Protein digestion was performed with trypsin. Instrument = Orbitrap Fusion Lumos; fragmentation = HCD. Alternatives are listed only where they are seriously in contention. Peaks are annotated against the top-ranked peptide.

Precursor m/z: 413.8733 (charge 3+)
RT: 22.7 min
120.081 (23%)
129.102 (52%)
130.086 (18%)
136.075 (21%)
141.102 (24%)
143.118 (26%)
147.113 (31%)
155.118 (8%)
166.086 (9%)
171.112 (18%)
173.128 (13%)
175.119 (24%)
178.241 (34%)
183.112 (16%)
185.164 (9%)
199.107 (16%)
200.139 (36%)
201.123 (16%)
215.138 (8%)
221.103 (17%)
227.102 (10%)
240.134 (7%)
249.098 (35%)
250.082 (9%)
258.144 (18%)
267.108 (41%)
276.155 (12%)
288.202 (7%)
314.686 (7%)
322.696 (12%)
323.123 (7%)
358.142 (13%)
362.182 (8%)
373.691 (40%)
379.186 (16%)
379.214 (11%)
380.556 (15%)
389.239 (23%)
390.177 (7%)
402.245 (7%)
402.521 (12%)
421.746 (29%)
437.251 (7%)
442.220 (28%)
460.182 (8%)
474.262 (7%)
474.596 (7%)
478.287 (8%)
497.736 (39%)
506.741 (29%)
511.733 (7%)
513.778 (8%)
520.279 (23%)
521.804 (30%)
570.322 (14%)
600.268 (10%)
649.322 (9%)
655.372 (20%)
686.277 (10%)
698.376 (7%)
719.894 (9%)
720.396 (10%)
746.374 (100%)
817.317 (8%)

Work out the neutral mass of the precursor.
Multiplying (m/z − 1.00728) by 3 gives a neutral mass of 1238.598 Da.

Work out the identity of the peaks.
147.113 → y1 +K
276.155 → y2 +E
389.239 → y3 +L
520.279 → y4 +M
649.322 → y5 +E
746.374 → y6 +P
373.691 → y6^2+
442.220 → y7^2+ +H
506.741 → y8^2+ +E
129.102 → y1-H2O
130.086 → y1-NH3
258.144 → y2-H2O
497.736 → y8-H2O^2+
200.139 → a2
358.142 → int PEM
600.268 → int PEMLE

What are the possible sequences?
NLEHPEMLEK 99%

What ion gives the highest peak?
Peak at m/z 746.374, assigned y6: the last 6 residues (PEMLEK), charge 1+.

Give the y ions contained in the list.
y1, y2, y3, y4, y5, y6, y7 and y8.